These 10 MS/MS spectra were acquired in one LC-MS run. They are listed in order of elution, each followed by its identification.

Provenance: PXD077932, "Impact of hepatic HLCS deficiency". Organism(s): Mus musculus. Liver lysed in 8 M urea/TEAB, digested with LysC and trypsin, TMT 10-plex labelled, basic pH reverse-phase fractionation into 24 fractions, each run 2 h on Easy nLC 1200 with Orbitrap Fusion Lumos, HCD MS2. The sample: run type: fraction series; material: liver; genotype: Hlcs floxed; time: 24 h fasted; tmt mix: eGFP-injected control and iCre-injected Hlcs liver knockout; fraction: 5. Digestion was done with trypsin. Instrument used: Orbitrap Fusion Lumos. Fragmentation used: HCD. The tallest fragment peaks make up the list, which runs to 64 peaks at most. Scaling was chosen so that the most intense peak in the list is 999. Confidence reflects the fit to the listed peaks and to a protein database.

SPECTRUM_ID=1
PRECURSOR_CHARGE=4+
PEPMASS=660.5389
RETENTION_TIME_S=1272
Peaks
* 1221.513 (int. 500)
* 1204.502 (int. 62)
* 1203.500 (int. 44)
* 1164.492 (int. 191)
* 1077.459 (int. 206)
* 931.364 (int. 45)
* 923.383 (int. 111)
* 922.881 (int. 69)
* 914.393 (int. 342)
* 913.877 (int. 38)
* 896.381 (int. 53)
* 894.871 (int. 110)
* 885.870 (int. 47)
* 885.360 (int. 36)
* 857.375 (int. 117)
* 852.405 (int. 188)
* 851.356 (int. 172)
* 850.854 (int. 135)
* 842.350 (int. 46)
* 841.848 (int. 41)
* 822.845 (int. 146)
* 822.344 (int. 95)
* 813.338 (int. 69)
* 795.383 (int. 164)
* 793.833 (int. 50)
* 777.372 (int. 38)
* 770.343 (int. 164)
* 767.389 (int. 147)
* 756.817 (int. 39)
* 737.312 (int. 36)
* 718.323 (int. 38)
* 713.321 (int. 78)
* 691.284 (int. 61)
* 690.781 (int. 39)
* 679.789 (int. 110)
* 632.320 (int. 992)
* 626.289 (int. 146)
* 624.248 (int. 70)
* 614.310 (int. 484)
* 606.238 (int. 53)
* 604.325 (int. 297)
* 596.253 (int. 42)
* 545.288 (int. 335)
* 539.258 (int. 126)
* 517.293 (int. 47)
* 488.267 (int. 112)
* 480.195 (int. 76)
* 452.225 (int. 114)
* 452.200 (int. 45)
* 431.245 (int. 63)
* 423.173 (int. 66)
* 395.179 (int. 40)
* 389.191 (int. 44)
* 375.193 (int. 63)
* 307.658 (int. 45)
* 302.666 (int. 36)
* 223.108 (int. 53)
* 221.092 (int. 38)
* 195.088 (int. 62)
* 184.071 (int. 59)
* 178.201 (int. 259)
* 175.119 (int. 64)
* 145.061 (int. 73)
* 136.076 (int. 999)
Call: (tmt)-GSGGGSYGSGGGGGGHGSYGSGSSSGGYR
Match confidence: almost certain, 99%
Competing matches: none
Elemental formula: C103[13C]4H156N35[15N]O43
Intensity explained: 84%
Protein: Keratin, type II cytoskeletal 1 (KRT1, P04264)
Stretches of unproven order: G1-G3, G26-Y28
Ions assigned: 136.08 = Y immonium, 145.06 = internal SG, 175.12 = y1, 195.09 = internal GH, 221.09 = internal YG, 431.25 = b3, 452.23 = y4, 488.27 = b4, 517.29 = a5, 539.26 = y5, 545.29 = b5, 604.33 = a6, 614.31 = b6-H2O, 626.29 = y6, 632.32 = b6, 679.79 = y14^2, 713.32 = y7, 767.39 = a7, 770.34 = y8, 777.37 = b7-H2O, 793.83 = y18^2, 795.38 = b7, 813.34 = y19-H2O^2, 822.34 = y19^2, 822.85 = y19^2 iso1, 841.85 = y20-H2O^2, 842.35 = y20-H2O^2 iso1, 850.85 = y20^2, 851.36 = y20^2 iso1, 852.41 = b8, 857.38 = y9, 885.36 = y21-H2O^2, 896.38 = y10-H2O, 913.88 = y22-H2O^2, 914.39 = y10, 922.88 = y22^2, 923.38 = y22^2 iso1, 1077.46 = y11, 1164.49 = y12, 1203.50 = y13-H2O, 1204.50 = y13-H2O iso1, 1221.51 = y13

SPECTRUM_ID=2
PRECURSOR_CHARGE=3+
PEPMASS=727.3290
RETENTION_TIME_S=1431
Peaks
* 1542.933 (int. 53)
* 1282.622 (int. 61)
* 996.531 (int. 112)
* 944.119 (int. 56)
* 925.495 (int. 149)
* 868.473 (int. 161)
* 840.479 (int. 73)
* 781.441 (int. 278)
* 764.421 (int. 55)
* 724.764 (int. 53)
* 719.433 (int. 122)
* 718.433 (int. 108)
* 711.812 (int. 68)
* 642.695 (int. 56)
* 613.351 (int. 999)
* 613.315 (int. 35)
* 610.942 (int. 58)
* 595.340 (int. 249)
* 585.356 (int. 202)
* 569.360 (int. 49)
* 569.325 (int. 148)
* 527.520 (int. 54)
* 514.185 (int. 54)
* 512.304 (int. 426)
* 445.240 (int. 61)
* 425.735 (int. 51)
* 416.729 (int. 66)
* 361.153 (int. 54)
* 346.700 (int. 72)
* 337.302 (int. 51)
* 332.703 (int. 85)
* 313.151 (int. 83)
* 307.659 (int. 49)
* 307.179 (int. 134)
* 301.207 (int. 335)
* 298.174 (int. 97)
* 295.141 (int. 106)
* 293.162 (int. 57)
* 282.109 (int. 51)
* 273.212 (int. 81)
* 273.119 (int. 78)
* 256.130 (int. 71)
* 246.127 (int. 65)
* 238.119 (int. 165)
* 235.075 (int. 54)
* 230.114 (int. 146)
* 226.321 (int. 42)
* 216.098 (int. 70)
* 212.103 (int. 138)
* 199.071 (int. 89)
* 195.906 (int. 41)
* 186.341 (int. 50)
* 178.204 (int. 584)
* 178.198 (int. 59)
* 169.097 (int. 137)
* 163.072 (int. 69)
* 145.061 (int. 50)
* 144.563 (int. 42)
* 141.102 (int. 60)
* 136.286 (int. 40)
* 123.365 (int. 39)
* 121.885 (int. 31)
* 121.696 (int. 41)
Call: (tmt)-APNTPASGANGDGSM(ox)SQTQSG
Match confidence: highly likely, 90%
Competing matches: none
Elemental formula: C82[13C]4H139N26[15N]O37S
Intensity explained: 61%
Protein: Protease 1 (P15636)
Stretches of unproven order: P2-N3, P5-A6, N10-D12, G13-Q19, S20-G21
Ions assigned: 141.10 = internal PA-CO, 145.06 = y2-H2O, 163.07 = y2, 169.10 = internal PA, 212.10 = internal PN, 216.10 = internal NT, 230.11 = internal QT, 235.08 = internal SM(ox), 238.12 = internal PAS-H2O, 256.13 = internal PAS, 273.12 = y3-H2O, 273.21 = a1, 295.14 = internal PNT-H2O, 301.21 = b1, 313.15 = internal PNT, 512.30 = b3, 585.36 = a4, 595.34 = b4-H2O, 613.35 = b4, 764.42 = b6-NH3, 781.44 = b6, 840.48 = a7, 868.47 = b7, 925.50 = b8, 996.53 = b9, 1282.62 = b12

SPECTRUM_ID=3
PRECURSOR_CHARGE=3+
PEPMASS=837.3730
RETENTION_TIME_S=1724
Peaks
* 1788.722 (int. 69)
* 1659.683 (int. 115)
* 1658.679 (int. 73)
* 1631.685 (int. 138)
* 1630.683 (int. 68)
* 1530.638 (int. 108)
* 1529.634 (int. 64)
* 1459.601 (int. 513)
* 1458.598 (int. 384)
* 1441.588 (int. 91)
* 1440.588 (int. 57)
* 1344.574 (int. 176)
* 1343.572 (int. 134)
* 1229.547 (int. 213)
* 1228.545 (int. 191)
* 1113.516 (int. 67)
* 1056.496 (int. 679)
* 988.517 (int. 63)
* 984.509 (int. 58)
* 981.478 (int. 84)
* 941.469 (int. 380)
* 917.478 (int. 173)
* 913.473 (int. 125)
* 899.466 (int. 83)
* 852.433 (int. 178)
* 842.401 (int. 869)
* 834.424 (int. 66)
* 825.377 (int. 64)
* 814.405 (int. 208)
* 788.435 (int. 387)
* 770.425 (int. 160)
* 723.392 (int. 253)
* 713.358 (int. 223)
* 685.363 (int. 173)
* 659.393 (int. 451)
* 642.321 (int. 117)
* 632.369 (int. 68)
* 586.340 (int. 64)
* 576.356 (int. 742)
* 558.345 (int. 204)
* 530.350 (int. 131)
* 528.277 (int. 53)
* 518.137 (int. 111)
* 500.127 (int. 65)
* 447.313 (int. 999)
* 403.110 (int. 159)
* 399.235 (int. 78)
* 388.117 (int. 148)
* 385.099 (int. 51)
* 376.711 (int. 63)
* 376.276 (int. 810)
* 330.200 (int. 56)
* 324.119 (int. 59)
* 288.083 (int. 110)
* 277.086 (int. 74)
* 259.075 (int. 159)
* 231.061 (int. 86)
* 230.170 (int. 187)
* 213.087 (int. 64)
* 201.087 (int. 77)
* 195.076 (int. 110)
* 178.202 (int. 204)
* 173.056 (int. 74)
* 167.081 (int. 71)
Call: LERENAEVDGDDDAEEM(ox)EAK(tmt)
Match confidence: almost certain, 99%
Competing matches: none
Elemental formula: C97[13C]4H161N26[15N]O45S
Intensity explained: 86%
Protein: Eukaryotic translation initiation factor 2 subunit 1 (Eif2s1, Q6ZWX6)
Stretches of unproven order: L1-R3
Ions assigned: 173.06 = internal DG, 201.09 = internal AE, 230.17 = intact tag, 231.06 = internal DD, 259.08 = internal EM(ox)-H2O, 277.09 = internal EM(ox), 288.08 = internal DGD, 376.28 = y1, 399.24 = b3, 403.11 = internal DGDD, 447.31 = y2, 528.28 = b4, 558.35 = y3-H2O, 576.36 = y3, 642.32 = b5, 659.39 = y4-CH4SO, 685.36 = a6, 713.36 = b6, 723.39 = y4, 788.44 = y5-CH4SO, 814.41 = a7, 825.38 = b7-NH3, 834.42 = y5-H2O, 842.40 = b7, 852.43 = y5, 913.47 = a8, 917.48 = y6-CH4SO, 941.47 = b8, 981.48 = y6, 988.52 = y7-CH4SO, 1056.50 = b9, 1113.52 = b10, 1228.55 = b11, 1229.55 = b11 iso1, 1343.57 = b12, 1344.57 = b12 iso1, 1440.59 = b13-H2O, 1441.59 = b13-H2O iso1, 1458.60 = b13, 1459.60 = b13 iso1, 1529.63 = b14, 1530.64 = b14 iso1, 1630.68 = a15, 1658.68 = b15, 1659.68 = b15 iso1

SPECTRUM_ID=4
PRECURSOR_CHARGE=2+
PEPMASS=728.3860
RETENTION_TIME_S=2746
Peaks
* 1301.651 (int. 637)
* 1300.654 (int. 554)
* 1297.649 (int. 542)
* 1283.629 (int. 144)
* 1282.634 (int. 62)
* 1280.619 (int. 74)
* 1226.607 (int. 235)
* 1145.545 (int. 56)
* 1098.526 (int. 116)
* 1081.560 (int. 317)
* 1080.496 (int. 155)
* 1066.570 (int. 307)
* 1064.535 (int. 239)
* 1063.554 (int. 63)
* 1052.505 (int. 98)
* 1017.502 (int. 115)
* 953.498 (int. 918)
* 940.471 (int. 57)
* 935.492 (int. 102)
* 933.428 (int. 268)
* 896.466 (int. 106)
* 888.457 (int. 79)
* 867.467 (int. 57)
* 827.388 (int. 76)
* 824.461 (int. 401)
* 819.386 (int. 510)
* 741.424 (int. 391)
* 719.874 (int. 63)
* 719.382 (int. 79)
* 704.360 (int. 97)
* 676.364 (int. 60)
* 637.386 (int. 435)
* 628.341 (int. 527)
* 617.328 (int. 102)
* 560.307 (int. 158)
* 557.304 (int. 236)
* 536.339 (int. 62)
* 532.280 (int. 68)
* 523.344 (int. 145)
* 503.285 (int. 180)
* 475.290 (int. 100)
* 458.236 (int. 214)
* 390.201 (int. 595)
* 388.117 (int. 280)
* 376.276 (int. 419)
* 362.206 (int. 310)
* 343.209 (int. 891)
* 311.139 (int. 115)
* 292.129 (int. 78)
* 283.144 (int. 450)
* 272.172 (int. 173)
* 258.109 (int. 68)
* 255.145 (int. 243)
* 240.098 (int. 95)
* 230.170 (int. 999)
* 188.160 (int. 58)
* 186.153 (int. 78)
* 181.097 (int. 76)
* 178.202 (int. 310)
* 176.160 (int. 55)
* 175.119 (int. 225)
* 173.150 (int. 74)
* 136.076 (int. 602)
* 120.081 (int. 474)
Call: (tmt)-C(cam)LGGSDNFK(tmt)
Match confidence: almost certain, 99%
Competing matches: none
Elemental formula: C57[13C]8H104N14[15N]2O19S
Intensity explained: 41%
Protein: Prostaglandin E synthase 3 (Ptges3, Q9R0Q7)
Stretches of unproven order: none
Ions assigned: 120.08 = F immonium, 230.17 = intact tag, 362.21 = a1, 376.28 = y1, 390.20 = b1, 475.29 = a2, 503.29 = b2, 523.34 = y2, 560.31 = b3, 617.33 = b4, 637.39 = y3, 676.36 = a5, 704.36 = b5, 719.38 = prec-H2O^2, 719.87 = prec-NH3^2, 819.39 = b6, 896.47 = y6, 933.43 = b7, 953.50 = y7, 1052.51 = a8, 1066.57 = y8, 1080.50 = b8

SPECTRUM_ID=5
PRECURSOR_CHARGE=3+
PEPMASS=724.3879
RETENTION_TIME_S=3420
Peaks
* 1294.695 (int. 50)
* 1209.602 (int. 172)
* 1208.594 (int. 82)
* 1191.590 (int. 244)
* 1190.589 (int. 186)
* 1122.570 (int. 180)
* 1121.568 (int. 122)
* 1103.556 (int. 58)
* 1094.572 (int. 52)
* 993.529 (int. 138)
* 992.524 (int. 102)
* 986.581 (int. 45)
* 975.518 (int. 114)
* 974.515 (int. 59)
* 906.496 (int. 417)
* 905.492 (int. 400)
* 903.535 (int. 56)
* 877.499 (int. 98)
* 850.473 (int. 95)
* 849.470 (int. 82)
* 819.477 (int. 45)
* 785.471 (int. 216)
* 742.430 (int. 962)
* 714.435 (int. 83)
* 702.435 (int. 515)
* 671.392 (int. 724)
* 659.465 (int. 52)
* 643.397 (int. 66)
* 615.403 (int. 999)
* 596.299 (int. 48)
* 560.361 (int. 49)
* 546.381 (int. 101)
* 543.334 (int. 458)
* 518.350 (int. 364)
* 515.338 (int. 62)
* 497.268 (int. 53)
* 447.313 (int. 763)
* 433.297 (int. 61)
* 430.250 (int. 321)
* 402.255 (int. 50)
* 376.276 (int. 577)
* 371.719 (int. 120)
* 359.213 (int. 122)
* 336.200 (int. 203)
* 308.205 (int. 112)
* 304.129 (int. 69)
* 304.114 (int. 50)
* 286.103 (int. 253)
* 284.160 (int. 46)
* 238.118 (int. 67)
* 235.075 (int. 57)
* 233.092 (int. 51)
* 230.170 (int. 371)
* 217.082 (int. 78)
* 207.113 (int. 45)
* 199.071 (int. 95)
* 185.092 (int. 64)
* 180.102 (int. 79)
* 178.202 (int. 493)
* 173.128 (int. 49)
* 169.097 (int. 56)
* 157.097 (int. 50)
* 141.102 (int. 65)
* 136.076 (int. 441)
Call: (tmt)-EAIQAYSESLM(ox)SPAAK(tmt) picked at isotope +1
Match confidence: almost certain, 99%
Competing matches: none
Elemental formula: C89[13C]8H158N20[15N]2O31S
Intensity explained: 85%
Protein: Scavenger receptor class B member 1 (Scarb1, Q61009)
Stretches of unproven order: none
Ions assigned: 136.08 = Y immonium, 141.10 = internal PA-CO, 157.10 = internal SP-CO, 169.10 = internal PA, 185.09 = internal SP, 199.07 = internal SE-H2O, 217.08 = internal SE, 230.17 = intact tag, 235.08 = internal M(ox)S, 286.10 = internal SES-H2O, 304.11 = internal SES, 308.21 = y4^2, 359.21 = b1, 376.28 = y1, 402.26 = a2, 430.25 = b2, 447.31 = y2, 515.34 = a3, 518.35 = y3, 543.33 = b3, 615.40 = y4, 643.40 = a4, 671.39 = b4, 702.44 = y5, 714.44 = a5, 742.43 = b5, 785.47 = y6-CH4SO, 849.47 = y6, 850.47 = y6 iso1, 877.50 = a6, 905.49 = b6, 906.50 = b6 iso1, 974.52 = b7-H2O, 975.52 = b7-H2O iso1, 992.52 = b7, 993.53 = b7 iso1, 1103.56 = b8-H2O, 1121.57 = b8, 1122.57 = b8 iso1, 1190.59 = b9-H2O, 1191.59 = b9-H2O iso1, 1208.59 = b9, 1209.60 = b9 iso1

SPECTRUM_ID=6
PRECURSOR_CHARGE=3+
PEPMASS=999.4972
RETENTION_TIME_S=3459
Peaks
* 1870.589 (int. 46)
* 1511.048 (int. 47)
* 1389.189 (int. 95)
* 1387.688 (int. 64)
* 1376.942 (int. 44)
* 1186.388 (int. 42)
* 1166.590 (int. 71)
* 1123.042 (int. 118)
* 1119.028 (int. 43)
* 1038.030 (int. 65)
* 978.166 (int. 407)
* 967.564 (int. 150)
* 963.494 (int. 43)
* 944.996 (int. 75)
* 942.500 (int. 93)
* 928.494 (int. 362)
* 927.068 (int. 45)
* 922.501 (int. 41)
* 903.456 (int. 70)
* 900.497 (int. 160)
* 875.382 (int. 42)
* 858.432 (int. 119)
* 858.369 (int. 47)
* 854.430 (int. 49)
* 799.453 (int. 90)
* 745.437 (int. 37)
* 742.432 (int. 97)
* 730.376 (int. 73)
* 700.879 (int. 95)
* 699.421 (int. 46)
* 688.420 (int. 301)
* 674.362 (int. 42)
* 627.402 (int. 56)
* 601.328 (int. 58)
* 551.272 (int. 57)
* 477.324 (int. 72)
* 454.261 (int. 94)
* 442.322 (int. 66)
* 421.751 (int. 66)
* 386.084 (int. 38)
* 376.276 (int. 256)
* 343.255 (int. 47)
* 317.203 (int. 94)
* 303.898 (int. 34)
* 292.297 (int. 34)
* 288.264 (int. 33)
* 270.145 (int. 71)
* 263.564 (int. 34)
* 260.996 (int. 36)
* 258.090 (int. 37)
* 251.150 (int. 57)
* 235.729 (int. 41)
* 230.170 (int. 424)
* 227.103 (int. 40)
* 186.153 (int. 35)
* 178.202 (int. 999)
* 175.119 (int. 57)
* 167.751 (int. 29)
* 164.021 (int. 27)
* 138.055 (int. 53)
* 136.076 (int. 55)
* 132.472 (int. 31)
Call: (tmt)-SHFEQWGTLTDC(cam)VVM(ox)RDPNTK(tmt) picked at isotope +1
Match confidence: highly likely, 90%
Competing matches: none
Elemental formula: C124[13C]8H205N33[15N]2O40S2
Intensity explained: 25%
Protein: Heterogeneous nuclear ribonucleoprotein A1 (Hnrnpa1, P49312)
Stretches of unproven order: W6-G7, T8-D17, P18-N19
Ions assigned: 230.17 = intact tag, 317.20 = b1, 376.28 = y1, 454.26 = b2, 477.32 = y2, 551.27 = b7^2, 601.33 = b3, 688.42 = y4, 730.38 = b4, 858.43 = b5

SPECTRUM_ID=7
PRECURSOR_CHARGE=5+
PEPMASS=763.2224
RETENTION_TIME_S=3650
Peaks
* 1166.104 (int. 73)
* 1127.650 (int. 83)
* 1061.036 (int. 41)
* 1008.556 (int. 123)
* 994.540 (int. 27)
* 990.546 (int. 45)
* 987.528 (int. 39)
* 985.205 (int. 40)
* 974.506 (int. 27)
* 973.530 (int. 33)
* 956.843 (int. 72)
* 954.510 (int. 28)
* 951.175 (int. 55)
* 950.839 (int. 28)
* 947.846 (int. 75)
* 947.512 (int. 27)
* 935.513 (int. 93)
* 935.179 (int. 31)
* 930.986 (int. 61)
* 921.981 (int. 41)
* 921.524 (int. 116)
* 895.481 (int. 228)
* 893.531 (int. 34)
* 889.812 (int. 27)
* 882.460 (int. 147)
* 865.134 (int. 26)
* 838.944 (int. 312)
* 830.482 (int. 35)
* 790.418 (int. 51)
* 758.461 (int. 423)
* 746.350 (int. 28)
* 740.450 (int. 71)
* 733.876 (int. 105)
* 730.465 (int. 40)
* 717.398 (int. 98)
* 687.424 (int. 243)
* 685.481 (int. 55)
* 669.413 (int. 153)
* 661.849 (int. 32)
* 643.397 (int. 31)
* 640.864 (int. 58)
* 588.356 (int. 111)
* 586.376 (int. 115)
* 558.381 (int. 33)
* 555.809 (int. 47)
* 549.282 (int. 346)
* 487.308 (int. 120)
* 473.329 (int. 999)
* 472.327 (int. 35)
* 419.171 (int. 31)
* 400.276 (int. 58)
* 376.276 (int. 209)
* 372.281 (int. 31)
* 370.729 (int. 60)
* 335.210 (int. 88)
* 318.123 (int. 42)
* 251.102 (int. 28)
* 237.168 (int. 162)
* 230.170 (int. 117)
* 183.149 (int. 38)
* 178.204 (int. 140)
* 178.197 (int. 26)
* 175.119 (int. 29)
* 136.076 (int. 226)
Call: (tmt)-GISVTAYSPLGSPDRPSAK(tmt)PEDPSLLEDPK(tmt) picked at isotope +1
Match confidence: almost certain, 99%
Competing matches: none
Elemental formula: C161[13C]12H279N38[15N]3O54
Intensity explained: 64%
Protein: Aldose reductase-related protein 2 (Akr1b8, P45377)
Stretches of unproven order: G1-I2, P9-L10, G11-D22, P23-S24
Ions assigned: 136.08 = Y immonium, 230.17 = intact tag, 237.17 = y2^2, 251.10 = internal YS, 372.28 = a2, 376.28 = y1, 400.28 = b2, 473.33 = y2, 487.31 = b3, 558.38 = a4, 586.38 = b4, 588.36 = y3, 669.41 = b5-H2O, 687.42 = b5, 717.40 = y4, 730.47 = a6, 740.45 = b6-H2O, 758.46 = b6, 830.48 = y5, 865.13 = y20^3, 893.53 = a7, 895.48 = b22^3, 921.52 = b7, 935.18 = y22^3, 935.51 = y22^3 iso1, 956.84 = b24^3, 990.55 = b8-H2O, 994.54 = b25^3, 1008.56 = b8, 1127.65 = y8

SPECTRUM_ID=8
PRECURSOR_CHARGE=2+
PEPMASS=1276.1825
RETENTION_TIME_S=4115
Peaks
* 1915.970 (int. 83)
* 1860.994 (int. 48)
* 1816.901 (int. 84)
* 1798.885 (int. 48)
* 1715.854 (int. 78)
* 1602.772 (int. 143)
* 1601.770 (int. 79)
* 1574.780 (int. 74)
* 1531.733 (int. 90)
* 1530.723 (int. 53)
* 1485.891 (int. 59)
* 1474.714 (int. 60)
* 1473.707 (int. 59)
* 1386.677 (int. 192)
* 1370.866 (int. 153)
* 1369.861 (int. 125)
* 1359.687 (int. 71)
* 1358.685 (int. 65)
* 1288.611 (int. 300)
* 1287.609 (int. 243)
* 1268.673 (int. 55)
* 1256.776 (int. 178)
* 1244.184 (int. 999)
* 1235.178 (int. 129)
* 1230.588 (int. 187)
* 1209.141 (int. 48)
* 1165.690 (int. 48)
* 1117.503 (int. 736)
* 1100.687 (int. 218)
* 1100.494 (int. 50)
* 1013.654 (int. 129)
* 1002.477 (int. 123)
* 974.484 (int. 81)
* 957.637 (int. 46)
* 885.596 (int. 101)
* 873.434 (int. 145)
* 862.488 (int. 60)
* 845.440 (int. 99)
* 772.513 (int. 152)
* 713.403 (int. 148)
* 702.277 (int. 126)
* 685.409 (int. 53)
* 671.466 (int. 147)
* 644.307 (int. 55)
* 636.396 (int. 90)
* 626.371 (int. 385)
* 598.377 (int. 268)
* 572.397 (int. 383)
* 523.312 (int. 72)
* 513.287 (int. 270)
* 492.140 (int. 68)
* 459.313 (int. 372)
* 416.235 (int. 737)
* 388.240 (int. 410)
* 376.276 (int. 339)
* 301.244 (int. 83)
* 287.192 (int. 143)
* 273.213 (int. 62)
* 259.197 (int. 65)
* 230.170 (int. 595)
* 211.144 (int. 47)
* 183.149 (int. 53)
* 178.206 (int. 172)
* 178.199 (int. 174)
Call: (tmt)-GEPISC(cam)EDLGVSGALTVLM(ox)K(tmt) picked at isotope +1
Match confidence: almost certain, 99%
Competing matches: none
Elemental formula: C104[13C]8H190N24[15N]2O36S2
Intensity explained: 78%
Protein: C-1-tetrahydrofolate synthase, cytoplasmic (Mthfd1, Q922D8)
Stretches of unproven order: L15-V17
Ions assigned: 183.15 = internal PI-CO, 211.14 = internal PI, 230.17 = intact tag, 259.20 = a1, 287.19 = b1, 376.28 = y1, 388.24 = a2, 416.24 = b2, 459.31 = y2-CH4SO, 492.14 = internal SC(cam)ED, 513.29 = b3, 523.31 = y2, 572.40 = y3-CH4SO, 598.38 = a4, 626.37 = b4, 636.40 = y3, 671.47 = y4-CH4SO, 685.41 = a5, 702.28 = internal PISC(cam)ED, 713.40 = b5, 772.51 = y5-CH4SO, 845.44 = a6, 873.43 = b6, 885.60 = y6-CH4SO, 974.48 = a7, 1002.48 = b7, 1013.65 = y8-CH4SO, 1100.69 = y9-CH4SO, 1117.50 = b8, 1230.59 = b9, 1256.78 = y11-CH4SO, 1287.61 = b10, 1288.61 = b10 iso1, 1358.69 = a11, 1359.69 = a11 iso1, 1369.86 = y12-CH4SO, 1370.87 = y12-CH4SO iso1, 1386.68 = b11, 1473.71 = b12, 1474.71 = b12 iso1, 1530.72 = b13, 1531.73 = b13 iso1, 1601.77 = b14, 1602.77 = b14 iso1, 1860.99 = y16-CH4SO

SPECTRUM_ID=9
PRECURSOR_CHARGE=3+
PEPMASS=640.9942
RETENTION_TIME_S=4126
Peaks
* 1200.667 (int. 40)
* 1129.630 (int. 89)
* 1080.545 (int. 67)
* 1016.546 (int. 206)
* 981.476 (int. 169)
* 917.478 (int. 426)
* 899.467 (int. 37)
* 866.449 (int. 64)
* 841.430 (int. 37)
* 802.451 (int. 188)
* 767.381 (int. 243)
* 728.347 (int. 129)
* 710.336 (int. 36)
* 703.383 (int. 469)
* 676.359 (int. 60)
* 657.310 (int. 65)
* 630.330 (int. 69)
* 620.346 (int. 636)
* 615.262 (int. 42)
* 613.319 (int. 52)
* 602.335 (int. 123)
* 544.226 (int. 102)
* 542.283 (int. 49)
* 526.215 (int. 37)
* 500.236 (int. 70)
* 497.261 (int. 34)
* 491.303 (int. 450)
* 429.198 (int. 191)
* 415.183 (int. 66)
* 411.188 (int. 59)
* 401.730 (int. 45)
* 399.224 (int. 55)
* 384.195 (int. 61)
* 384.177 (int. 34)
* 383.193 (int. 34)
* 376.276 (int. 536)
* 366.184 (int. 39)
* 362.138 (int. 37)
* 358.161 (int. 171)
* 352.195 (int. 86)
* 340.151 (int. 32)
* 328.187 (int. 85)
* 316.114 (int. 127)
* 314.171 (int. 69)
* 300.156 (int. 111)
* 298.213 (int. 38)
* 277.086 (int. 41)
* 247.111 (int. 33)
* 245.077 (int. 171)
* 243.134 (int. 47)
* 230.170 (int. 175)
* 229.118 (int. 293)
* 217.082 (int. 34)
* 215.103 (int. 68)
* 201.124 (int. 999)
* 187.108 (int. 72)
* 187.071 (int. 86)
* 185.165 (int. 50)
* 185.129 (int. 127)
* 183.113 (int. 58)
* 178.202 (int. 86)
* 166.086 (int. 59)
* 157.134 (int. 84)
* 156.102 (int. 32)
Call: DLADELALVDVM(ox)EDK(tmt)
Match confidence: almost certain, 99%
Competing matches: none
Elemental formula: C79[13C]4H138N17[15N]O31S
Intensity explained: 89%
Protein: L-lactate dehydrogenase A chain (Ldha, P06151)
Stretches of unproven order: D1-L2
Ions assigned: 157.13 = internal LA-CO, 185.13 = internal LA, 187.07 = internal AD, 187.11 = internal VD-CO, 201.12 = a2, 215.10 = internal VD, 217.08 = internal DE-CO, 229.12 = b2, 230.17 = intact tag, 243.13 = internal EL, 245.08 = internal DE, 247.11 = internal VM(ox), 277.09 = internal M(ox)E, 298.21 = internal LAL, 300.16 = b3, 314.17 = internal ELA, 316.11 = internal ADE, 328.19 = internal LVD, 340.15 = internal DEL-H2O, 352.20 = y4-CH4SO^2, 358.16 = internal DEL, 362.14 = internal DVM(ox), 376.28 = y1, 384.20 = y4^2, 399.22 = internal ALVD, 415.18 = b4, 429.20 = internal LADE, 491.30 = y2, 526.22 = b5-H2O, 544.23 = b5, 602.34 = y3-H2O, 620.35 = y3, 657.31 = b6, 703.38 = y4-CH4SO, 710.34 = b7-H2O, 728.35 = b7, 767.38 = y4, 802.45 = y5-CH4SO, 841.43 = b8, 866.45 = y5, 917.48 = y6-CH4SO, 981.48 = y6, 1016.55 = y7-CH4SO, 1080.55 = y7, 1129.63 = y8-CH4SO, 1200.67 = y9-CH4SO

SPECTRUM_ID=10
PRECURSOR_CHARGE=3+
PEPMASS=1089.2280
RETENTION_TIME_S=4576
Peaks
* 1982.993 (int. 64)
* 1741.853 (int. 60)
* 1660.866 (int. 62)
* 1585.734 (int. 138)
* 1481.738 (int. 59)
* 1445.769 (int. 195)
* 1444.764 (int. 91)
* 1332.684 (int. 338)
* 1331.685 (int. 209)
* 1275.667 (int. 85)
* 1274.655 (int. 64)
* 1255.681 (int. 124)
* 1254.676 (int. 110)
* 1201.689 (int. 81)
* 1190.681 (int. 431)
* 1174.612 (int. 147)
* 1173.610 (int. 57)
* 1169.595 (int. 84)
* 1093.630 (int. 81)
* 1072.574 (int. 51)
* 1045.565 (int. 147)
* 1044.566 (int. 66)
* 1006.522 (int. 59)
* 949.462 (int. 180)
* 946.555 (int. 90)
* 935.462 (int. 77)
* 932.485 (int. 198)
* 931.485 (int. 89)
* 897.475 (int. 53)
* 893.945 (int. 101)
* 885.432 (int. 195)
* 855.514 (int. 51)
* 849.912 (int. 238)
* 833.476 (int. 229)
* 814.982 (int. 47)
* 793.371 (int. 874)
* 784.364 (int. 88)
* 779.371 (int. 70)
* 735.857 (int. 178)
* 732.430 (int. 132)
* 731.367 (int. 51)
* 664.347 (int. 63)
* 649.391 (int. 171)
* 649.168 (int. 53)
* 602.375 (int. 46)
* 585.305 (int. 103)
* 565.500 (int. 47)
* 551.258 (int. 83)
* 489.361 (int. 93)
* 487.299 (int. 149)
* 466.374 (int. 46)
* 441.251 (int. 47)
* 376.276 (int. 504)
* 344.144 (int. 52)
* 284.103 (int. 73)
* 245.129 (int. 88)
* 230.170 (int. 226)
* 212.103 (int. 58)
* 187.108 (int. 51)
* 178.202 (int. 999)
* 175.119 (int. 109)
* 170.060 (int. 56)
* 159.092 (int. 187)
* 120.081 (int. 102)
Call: (tmt)-GREPEEIEWDDLAQLPFLTM(ox)C(cam)IK(tmt) picked at isotope +1
Match confidence: almost certain, 99%
Competing matches: none
Elemental formula: C140[13C]8H232N32[15N]2O44S2
Intensity explained: 51%
Protein: Leukotriene-B4 omega-hydroxylase 3 (Cyp4f14, Q9EP75)
Stretches of unproven order: G1-E8, W9-D10, P16-L18, T19-M20
Ions assigned: 120.08 = F immonium, 159.09 = W immonium, 230.17 = intact tag, 344.14 = internal DDL, 376.28 = y1, 489.36 = y2, 585.31 = b8^2, 649.39 = y3, 732.43 = y4-CH4SO, 735.86 = b10^2, 784.36 = b11-H2O^2, 793.37 = b11^2, 833.48 = y5-CH4SO, 849.91 = b12^2, 885.43 = b13^2, 897.48 = y5, 946.56 = y6-CH4SO, 949.46 = b14^2, 1093.63 = y7-CH4SO, 1169.60 = b8, 1190.68 = y8-CH4SO, 1254.68 = y8, 1255.68 = y8 iso1, 1585.73 = b11